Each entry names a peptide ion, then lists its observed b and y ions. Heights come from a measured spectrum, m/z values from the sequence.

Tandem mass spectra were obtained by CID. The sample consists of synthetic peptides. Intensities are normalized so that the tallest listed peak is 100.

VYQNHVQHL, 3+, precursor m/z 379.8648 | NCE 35
263.139 [12] (b2)
269.161 [1] (y2)
317.177 [2] (y5^2+)
321.653 [1] (b5^2+)
371.188 [3] (b6^2+)
397.219 [1] (y3)
438.228 [66] (y7^2+)
496.288 [2] (y4)
503.746 [6] (b8^2+)
519.759 [100] (y8^2+)

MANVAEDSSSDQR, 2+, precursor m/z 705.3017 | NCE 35
303.178 [26] (y2)
317.128 [19] (b3)
416.196 [20] (b4)
418.204 [17] (y3)
487.233 [16] (b5)
505.237 [19] (y4)
547.241 [1] (y10^2+)
592.269 [16] (y5)
604.263 [33] (y11^2+)
616.276 [15] (b6)
639.781 [3] (y12^2+)
679.301 [23] (y6)
731.303 [12] (b7)
794.328 [40] (y7)
818.335 [9] (b8)
905.367 [13] (b9)
923.370 [54] (y8)
992.399 [9] (b10)
994.407 [100] (y9)
1093.476 [12] (y10)
1107.426 [18] (b11)
1207.519 [6] (y11)
1235.484 [7] (b12)

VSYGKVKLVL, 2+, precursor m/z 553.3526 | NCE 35
187.108 [21] (b2)
231.170 [20] (y2)
344.254 [3] (y3)
350.171 [4] (b3)
378.771 [6] (y7^2+)
381.729 [3] (b7^2+)
407.193 [8] (b4)
438.271 [15] (b8^2+)
460.302 [100] (y8^2+)
472.349 [16] (y4)
487.805 [80] (b9^2+)
503.818 [79] (y9^2+)
535.287 [37] (b5)
571.418 [15] (y5)
634.356 [16] (b6)
699.513 [11] (y6)
756.534 [32] (y7)
762.451 [18] (b7)
875.535 [64] (b8)
919.598 [24] (y8)
974.603 [7] (b9)
1006.630 [5] (y9)

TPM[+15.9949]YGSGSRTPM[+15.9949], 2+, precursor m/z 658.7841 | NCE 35
199.108 [6] (b2)
263.106 [35] (y2)
346.143 [10] (b3)
364.154 [13] (y3)
477.211 [3] (b9^2+)
509.206 [26] (b4)
520.255 [16] (y4)
527.735 [29] (b10^2+)
559.734 [52] (y10^2+)
566.228 [10] (b5)
576.261 [29] (b11^2+)
607.287 [16] (y5)
608.260 [97] (y11^2+)
664.308 [19] (y6)
751.340 [42] (y7)
808.362 [100] (y8)
953.415 [19] (b9)
971.425 [58] (y9)
1054.462 [52] (b10)
1118.460 [16] (y10)

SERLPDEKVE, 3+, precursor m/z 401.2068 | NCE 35
217.082 [22] (b2)
243.637 [11] (b4^2+)
292.164 [28] (b5^2+)
349.677 [33] (b6^2+)
358.677 [89] (y6^2+)
373.183 [17] (b3)
375.224 [11] (y3)
486.267 [61] (b4)
493.269 [100] (y8^2+)
504.266 [33] (y4)
527.780 [17] (b9^2+)
557.791 [28] (y9^2+)
619.293 [28] (y5)
716.346 [11] (y6)

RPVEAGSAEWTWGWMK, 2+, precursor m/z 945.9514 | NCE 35
278.153 [10] (y2)
353.230 [4] (b3)
384.704 [1] (b8^2+)
464.233 [22] (y3)
482.272 [20] (b4)
521.254 [56] (y4)
542.265 [4] (b10^2+)
553.309 [7] (b5)
562.255 [3] (y8^2+)
592.788 [5] (b11^2+)
597.774 [2] (y9^2+)
610.331 [6] (b6)
641.290 [3] (y10^2+)
669.800 [3] (y11^2+)
685.828 [5] (b12^2+)
697.363 [10] (b7)
705.319 [18] (y12^2+)
707.333 [58] (y5)
714.339 [27] (b13^2+)
768.400 [20] (b8)
769.840 [7] (y13^2+)
807.378 [38] (b14^2+)
808.381 [47] (y6)
819.375 [1] (y14^2+)
867.901 [4] (y15^2+)
872.899 [25] (b15^2+)
897.442 [100] (b9)
994.460 [55] (y7)
1083.522 [63] (b10)
1123.503 [13] (y8)
1184.569 [70] (b11)
1194.540 [6] (y9)
1281.572 [7] (y10)
1338.594 [8] (y11)
1370.649 [74] (b12)
1409.631 [34] (y12)
1427.670 [100] (b13)
1538.673 [10] (y13)
1613.750 [69] (b14)
1637.742 [6] (y14)
1734.794 [16] (y15)
1744.790 [32] (b15)

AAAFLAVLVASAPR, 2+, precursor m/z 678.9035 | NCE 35
272.172 [36] (y2)
343.209 [100] (y3)
357.219 [4] (y7^2+)
361.187 [2] (b4)
430.241 [66] (y4)
442.272 [3] (y9^2+)
474.271 [7] (b5)
501.278 [36] (y5)
545.308 [21] (b6)
572.348 [3] (y11^2+)
600.346 [37] (y6)
607.866 [7] (y12^2+)
643.385 [11] (y13^2+)
644.377 [25] (b7)
713.430 [19] (y7)
757.461 [30] (b8)
812.499 [23] (y8)
856.529 [37] (b9)
883.536 [13] (y9)
927.566 [70] (b10)
996.620 [14] (y10)
1014.598 [98] (b11)
1085.635 [7] (b12)
1182.688 [2] (b13)

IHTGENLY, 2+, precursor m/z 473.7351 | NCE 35
182.081 [50] (y1)
251.150 [4] (b2)
295.165 [9] (y2)
326.656 [3] (b6^2+)
352.198 [3] (b3)
383.198 [22] (b7^2+)
409.208 [6] (y3)
417.193 [3] (y7^2+)
538.262 [8] (b5)
595.272 [1] (y5)
652.305 [20] (b6)
696.320 [3] (y6)
765.389 [100] (b7)

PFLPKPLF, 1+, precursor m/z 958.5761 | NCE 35
358.213 [3] (b3)
376.223 [28] (y3)
455.265 [4] (b4)
504.318 [5] (y4)
583.360 [23] (b5)
601.371 [100] (y5)
680.413 [6] (b6)
714.455 [15] (y6)
793.497 [36] (b7)
861.523 [3] (y7)

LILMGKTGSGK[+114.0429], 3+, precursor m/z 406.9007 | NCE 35
227.175 [26] (b2)
261.156 [2] (y1)
318.177 [1] (y2)
340.259 [6] (b3)
374.701 [15] (y7^2+)
440.221 [27] (y8^2+)
462.231 [1] (y4)
471.300 [5] (b4)
496.763 [100] (y9^2+)
553.305 [15] (y10^2+)
563.278 [1] (y5)
748.395 [6] (y7)